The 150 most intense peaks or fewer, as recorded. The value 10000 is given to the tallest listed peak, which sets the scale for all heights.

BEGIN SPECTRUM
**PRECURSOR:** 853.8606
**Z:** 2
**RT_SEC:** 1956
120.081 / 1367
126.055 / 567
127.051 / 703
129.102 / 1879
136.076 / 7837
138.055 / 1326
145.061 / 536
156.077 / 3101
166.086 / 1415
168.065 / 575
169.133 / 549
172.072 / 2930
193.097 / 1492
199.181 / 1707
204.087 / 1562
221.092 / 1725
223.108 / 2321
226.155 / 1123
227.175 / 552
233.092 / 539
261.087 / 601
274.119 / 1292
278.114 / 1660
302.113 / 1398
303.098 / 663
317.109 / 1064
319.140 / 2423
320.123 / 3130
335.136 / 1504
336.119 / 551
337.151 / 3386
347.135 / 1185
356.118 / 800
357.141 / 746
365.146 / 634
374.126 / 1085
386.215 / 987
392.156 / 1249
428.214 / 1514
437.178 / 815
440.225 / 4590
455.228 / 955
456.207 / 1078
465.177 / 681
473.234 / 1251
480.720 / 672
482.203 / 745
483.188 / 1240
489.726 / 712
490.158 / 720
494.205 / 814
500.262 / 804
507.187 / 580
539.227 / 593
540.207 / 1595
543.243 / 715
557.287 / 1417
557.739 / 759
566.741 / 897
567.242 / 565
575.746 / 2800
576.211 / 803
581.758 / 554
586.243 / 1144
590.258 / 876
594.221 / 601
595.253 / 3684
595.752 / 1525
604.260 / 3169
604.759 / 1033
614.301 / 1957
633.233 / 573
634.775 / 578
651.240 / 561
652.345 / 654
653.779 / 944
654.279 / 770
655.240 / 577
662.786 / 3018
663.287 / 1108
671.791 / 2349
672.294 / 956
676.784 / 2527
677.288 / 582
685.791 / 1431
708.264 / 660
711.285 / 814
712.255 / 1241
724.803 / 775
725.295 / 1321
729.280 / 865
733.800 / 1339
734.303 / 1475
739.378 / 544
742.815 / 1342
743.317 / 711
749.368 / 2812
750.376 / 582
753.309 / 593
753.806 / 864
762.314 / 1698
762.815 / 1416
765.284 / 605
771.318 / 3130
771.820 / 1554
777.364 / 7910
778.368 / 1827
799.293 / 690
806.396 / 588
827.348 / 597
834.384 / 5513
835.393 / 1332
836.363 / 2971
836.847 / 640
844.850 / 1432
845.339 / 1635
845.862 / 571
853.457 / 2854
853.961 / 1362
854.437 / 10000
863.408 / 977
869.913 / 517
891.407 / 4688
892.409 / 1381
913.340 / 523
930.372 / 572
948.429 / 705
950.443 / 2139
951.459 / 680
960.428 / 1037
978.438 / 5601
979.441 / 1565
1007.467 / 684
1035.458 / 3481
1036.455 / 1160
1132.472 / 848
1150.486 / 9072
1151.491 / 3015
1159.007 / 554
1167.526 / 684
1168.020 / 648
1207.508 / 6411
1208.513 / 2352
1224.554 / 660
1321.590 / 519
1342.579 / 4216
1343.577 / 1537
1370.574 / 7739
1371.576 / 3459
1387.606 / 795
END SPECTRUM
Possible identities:
1) GGSR(+28.03)GGGGYGGSGDGYNGF - 85%
Molecular formula: C71H99N23O27
Calculated mass: 1705.7081 Da
Error: -0.8 ppm
Interpreted peaks: 166.086 -> y_1 +F, 223.108 -> y_2 +G, 337.151 -> y_3 +N, 729.280 -> y_7, 386.215 -> b_4, 500.262 -> b_6 +GG, 614.301 -> b_8 +GG, 777.364 -> b_9 +Y, 834.384 -> b_10 +G, 891.407 -> b_11 +G, 978.438 -> b_12 +S, 489.726 -> b_12 2+, 1035.458 -> b_13 +G, 1150.486 -> b_14 +D, 575.746 -> b_14 2+, 1207.508 -> b_15 +G, 604.260 -> b_15 2+, 1370.574 -> b_16 +Y, 685.791 -> b_16 2+, 742.815 -> b_17 2+ +N, 771.318 -> b_18 2+ +G, 319.140 -> y_3-H2O, 320.123 -> y_3-NH3, 482.203 -> y_4-H2O, 483.188 -> y_4-NH3, 540.207 -> y_5-NH3, 655.240 -> y_6-NH3, 712.255 -> y_7-NH3, 799.293 -> y_8-NH3, 913.340 -> y_10-NH3, 960.428 -> b_12-H2O, 480.720 -> b_12-H2O 2+, 1132.472 -> b_14-H2O, 566.741 -> b_14-H2O 2+, 595.253 -> b_15-H2O 2+, 676.784 -> b_16-H2O 2+, 733.800 -> b_17-H2O 2+, 734.303 -> b_17-NH3 2+, 762.314 -> b_18-H2O 2+, 749.368 -> a_9, 863.408 -> a_11, 950.443 -> a_12, 1007.467 -> a_13, 1342.579 -> a_16, 844.850 -> p-H2O 2+, 127.051 -> internal GS-H2O, 145.061 -> internal GS, 172.072 -> internal NG, 193.097 -> internal GY-CO, 221.092 -> internal GY, 278.114 -> internal YN, 317.109 -> internal GSGD, 335.136 -> internal GYN, 336.119 -> internal DGY, 365.146 -> internal YGGS, 392.156 -> internal GYNG, 120.081 -> immonium F, 136.076 -> immonium Y, 567.242 -> b_14-H2O 2+ isotope, 595.752 -> b_15-H2O 2+ isotope, 604.759 -> b_15 2+ isotope, 677.288 -> b_16-H2O 2+ isotope, 743.317 -> b_17 2+ isotope, 750.376 -> a_9 isotope, 762.815 -> b_18-H2O 2+ isotope, 771.820 -> b_18 2+ isotope, 778.368 -> b_9 isotope, 835.393 -> b_10 isotope, 892.409 -> b_11 isotope, 979.441 -> b_12 isotope, 1036.455 -> b_13 isotope, 1151.491 -> b_14 isotope, 1208.513 -> b_15 isotope, 1343.577 -> a_16 isotope, 1371.576 -> b_16 isotope

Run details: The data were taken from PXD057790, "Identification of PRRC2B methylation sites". Origin (species): Homo sapiens. Recorded for this sample: strain: HEK 293T; extract: chymotrypsin digest. Proteins were cut into peptides with chymotrypsin. How were the spectra acquired? On Q Exactive, using HCD.